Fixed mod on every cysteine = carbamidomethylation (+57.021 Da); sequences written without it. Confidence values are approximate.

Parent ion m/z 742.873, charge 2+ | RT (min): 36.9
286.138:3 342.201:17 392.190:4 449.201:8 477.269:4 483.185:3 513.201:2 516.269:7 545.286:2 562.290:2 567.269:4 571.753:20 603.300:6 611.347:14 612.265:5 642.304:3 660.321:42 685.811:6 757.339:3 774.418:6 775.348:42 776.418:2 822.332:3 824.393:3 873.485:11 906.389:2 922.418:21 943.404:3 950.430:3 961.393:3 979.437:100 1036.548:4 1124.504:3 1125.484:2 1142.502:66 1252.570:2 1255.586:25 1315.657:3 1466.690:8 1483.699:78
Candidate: VADYYVYPLPER
Reliability: 0.90
Other contenders: none in contention
PTMs: none
Intensity explained: 9%
Bonds covered: 5 of 11
Protein: DUF4139 domain-containing protein (CCNA_01090, A0A0H3C8L8)
Location: 258-269
Species: Caulobacter vibrioides
Fragment ions:
611.347	y5
873.485	y7
449.201	b4
774.418	y6
612.265	b5
1036.548	y8
286.138	b3
Looks chimeric with: IDIYGFDGSFHGR, charge 2, m/z 742.35; its peaks: b3 342.201, y4 516.269, b5 562.290, y5 603.300, y6 660.321, y7 775.348, y8 922.418, y9 979.437, y10 1142.502, y11 1255.586

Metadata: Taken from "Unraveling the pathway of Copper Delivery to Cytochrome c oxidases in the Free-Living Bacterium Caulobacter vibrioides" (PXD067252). Derived from Caulobacter vibrioides NA1000. Sample conditions: strain: NA1000; material: whole cells. Enzymatic digestion was performed using trypsin. Data were collected on timsTOF Pro.